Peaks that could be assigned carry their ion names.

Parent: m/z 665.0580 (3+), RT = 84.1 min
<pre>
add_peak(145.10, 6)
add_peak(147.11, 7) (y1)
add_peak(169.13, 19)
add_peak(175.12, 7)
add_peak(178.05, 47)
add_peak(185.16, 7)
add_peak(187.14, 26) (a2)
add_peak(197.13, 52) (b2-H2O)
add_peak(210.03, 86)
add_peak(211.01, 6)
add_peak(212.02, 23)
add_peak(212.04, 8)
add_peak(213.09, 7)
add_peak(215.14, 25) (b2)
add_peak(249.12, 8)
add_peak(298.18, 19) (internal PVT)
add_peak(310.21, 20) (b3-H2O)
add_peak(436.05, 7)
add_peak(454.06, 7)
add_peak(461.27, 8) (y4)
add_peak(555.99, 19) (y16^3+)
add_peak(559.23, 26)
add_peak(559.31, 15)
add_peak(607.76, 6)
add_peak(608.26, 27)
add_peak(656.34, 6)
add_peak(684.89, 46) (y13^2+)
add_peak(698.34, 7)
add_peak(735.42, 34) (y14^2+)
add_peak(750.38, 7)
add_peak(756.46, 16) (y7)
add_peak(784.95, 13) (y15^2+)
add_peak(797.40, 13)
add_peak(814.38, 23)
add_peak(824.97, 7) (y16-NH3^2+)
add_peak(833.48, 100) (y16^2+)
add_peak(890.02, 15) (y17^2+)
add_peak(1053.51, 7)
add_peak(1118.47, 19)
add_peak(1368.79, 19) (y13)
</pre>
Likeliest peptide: LTLPVTPGSKDKPVVLNSK
Certainty: probable
PTMs: none | Elemental formula: C90H157N23O27 | Theoretical neutral mass: 1992.1619 Da | Precursor error: -4.9 ppm | Explained intensity: 52% | Bonds covered: 8 of 18 | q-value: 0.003 | Neutral mass: 1992.152 Da | Residues the ladder does not order: L1-T2, P7-K12, P13-V15, L16-S18

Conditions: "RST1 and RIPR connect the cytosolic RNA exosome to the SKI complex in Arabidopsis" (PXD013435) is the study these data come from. The sample was prepared from Arabidopsis thaliana. Recorded for this sample: strain: Col-0; material: flower buds. The enzyme used for digestion was trypsin. MS/MS acquired on Q Exactive.